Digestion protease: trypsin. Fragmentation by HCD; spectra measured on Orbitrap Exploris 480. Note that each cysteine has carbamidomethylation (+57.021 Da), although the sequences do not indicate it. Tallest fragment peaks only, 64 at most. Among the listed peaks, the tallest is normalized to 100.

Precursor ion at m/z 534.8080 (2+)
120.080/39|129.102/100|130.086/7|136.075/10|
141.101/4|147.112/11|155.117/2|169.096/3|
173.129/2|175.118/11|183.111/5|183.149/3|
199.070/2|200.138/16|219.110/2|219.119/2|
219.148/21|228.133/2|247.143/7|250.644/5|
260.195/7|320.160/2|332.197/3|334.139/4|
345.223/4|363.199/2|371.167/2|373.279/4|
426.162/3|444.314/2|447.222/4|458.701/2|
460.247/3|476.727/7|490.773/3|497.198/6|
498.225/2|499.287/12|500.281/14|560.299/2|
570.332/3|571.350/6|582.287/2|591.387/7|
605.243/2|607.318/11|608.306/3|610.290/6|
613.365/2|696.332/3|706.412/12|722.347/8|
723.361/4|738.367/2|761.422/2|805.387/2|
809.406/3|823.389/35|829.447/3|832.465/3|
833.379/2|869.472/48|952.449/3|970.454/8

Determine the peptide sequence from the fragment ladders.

The precursor ion at m/z 534.8080 carries charge 2+, so its neutral mass is 1067.601 Da.

We read the y series from the C-terminus, starting from water plus a proton (19.018):
y1 147.112: +128.094 = K
y2 260.195: +113.083 = L/I
y3 373.279: +113.084 = L/I
y4 444.314: +71.035 = A
y5 591.387: +147.073 = F
y6 706.412: +115.025 = D
y7 869.472: +163.060 = Y
Spacing between the final y ion and MH+: 199.14 = perhaps A + K (order unknown)

Beginning at a proton (1.007), read the b ions from the N-terminus:
b2 200.138: +199.131 = perhaps A + K (order unknown)
b3 363.199: +163.061 = Y
b ion 696.332: +333.133 = perhaps F + W, or M(+15.99) + W (order unknown)
Subtracting water and the last b ion from MH+: 354.27 = residues left unassigned

So far the sequence reads {199.131}YDFALLK, with masses in place of the unread parts. Leu and Ile weigh the same, so both are written L.

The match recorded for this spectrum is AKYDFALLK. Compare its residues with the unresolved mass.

AK accounts for the 199.131 gap (calc. 199.132).
The peptide's calculated mass is 1067.602 Da.

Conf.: secure
Fragment assignments:
120.080: immonium F
129.102: y1-H2O
130.086: y1-NH3
136.075: immonium Y
147.112: y1
183.111: b2-NH3
200.138: b2
260.195: y2
332.197: internal-FAL
334.139: internal-DFA
363.199: b3
373.279: y3
426.162: internal-YDF
444.314: y4
447.222: internal-DFAL
490.773: y8-NH3²⁺
497.198: internal-YDFA
499.287: y8²⁺
591.387: y5
696.332: b6
706.412: y6
869.472: y7